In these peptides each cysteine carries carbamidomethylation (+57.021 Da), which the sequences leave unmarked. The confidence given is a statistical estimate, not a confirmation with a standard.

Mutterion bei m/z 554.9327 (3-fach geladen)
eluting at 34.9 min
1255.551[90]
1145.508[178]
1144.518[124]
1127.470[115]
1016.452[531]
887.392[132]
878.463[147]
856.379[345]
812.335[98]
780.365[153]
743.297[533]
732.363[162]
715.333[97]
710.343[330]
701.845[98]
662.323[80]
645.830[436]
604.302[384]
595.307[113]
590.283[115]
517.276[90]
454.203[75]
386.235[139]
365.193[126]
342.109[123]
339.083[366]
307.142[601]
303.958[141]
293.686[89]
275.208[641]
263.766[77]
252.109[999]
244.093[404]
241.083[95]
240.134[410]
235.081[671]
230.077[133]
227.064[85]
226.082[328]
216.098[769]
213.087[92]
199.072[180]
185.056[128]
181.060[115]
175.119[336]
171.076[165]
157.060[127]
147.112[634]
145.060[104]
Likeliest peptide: NEETLREEEEEKK (confident)
Molecular formula: C67H111N19O30
Precursor mass error: +1.1 ppm
Bond coverage: 5 of 12
Measured neutral mass: 1661.776 Da
Peak assignments:
147.112 y1
216.098 a2
226.082 b2-H2O
227.064 b2-NH3
244.093 b2
275.208 y2
386.235 y3-H2O
595.307 y9 2+
645.830 y10 2+
701.845 y11-NH3 2+
710.343 y11 2+

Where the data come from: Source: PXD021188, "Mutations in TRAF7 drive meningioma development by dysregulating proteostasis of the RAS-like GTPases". Sample from Homo sapiens. Recorded for this sample: material: primary meningeal cells; extract: tryptic digest, total proteome. Digestion enzyme: trypsin. The experiment used Q Exactive HF as its mass spectrometer.